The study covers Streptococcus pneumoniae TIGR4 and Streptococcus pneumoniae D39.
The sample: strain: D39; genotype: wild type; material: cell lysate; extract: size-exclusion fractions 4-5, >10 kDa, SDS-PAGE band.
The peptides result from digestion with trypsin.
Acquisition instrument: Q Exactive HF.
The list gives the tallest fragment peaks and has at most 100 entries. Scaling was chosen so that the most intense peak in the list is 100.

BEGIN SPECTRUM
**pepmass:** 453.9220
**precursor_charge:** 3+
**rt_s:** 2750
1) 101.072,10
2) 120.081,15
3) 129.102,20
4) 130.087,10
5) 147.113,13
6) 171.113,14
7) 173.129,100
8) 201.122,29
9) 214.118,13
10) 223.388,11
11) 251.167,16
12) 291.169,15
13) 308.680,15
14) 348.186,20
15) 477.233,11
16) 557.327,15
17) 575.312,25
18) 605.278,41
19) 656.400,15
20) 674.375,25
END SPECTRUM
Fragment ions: 147.113 y1, 291.169 y3, 477.233 y5, 605.278 y7, 557.327 b5, 656.400 b6, 129.102 y1-H2O, 130.087 y1-NH3
Sequences that fit:
#1 KTDLVVVGADAGSK 0.90
Modifications: none
Order not shown by the fragments: K1-V5, G8-A9, D10-A11, G12-S13